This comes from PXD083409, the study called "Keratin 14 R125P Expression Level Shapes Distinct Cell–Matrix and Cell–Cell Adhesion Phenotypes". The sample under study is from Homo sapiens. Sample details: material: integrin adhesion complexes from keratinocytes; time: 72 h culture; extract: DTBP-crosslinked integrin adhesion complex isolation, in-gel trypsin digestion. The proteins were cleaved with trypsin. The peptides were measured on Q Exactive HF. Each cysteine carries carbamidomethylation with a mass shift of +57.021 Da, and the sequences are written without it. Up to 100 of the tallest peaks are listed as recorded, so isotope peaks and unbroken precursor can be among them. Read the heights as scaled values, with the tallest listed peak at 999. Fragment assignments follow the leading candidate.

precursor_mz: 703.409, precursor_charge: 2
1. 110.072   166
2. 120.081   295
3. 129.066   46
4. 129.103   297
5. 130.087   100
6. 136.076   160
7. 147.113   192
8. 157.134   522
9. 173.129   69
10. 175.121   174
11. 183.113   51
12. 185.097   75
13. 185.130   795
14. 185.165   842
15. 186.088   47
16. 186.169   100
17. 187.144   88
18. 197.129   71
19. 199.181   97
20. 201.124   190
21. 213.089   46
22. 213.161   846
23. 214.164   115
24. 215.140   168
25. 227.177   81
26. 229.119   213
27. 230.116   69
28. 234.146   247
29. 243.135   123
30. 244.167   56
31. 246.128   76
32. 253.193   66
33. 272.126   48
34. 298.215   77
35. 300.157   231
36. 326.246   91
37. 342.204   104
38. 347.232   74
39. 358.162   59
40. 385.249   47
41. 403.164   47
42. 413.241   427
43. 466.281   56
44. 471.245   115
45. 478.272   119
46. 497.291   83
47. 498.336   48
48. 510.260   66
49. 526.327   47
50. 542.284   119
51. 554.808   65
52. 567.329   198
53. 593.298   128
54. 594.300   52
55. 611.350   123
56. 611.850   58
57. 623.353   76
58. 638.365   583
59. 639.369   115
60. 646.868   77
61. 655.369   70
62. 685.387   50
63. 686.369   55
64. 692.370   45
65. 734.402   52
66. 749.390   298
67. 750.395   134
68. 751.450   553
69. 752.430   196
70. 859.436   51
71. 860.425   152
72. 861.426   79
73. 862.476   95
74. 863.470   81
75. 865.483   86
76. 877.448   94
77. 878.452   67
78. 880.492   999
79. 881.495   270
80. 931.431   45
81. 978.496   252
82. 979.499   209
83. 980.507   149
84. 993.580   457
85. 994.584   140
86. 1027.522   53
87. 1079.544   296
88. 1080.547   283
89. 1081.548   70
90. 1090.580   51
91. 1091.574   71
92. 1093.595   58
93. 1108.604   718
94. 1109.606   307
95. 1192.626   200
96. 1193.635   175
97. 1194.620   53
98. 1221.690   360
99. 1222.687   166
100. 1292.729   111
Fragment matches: y1-H2O 129.103 | y1-NH3 130.087 | imm Y 136.076 | y1 147.113 | a2 157.134 | b2 185.130 | internal LD-CO 201.124 | internal IE-CO 215.140 | internal LD 229.119 | internal IE 243.135 | b3 298.215 | internal ALD 300.157 | internal LDI 342.204 | internal DIE 358.162 | a4 385.249 | b4 413.241 | y3 466.281 | internal LDIE 471.245 | y8^2 497.291 | b5 526.327 | y9^2 554.808 | y4 567.329 | y10^2 611.350 | y10^2 13C 611.850 | y5 638.365 | y5 13C 639.369 | y11^2 646.868 | b6 655.369 | y6 751.450 | y7-H2O 862.476 | y7 880.492 | y7 13C 881.495 | y8 993.580 | y8 13C 994.584 | y9-NH3 1091.574 | y9 1108.604 | y9 13C 1109.606 | y10 1221.690 | y10 13C 1222.687 | y11 1292.729
Sequence: LALDIEIATYRK
Confidence: very high
Molecular formula: C64H108N16O19
Monoisotopic mass: 1404.7977 Da
Bonds covered: 10 of 11
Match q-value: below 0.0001
Stretches of unproven order: Y10-R11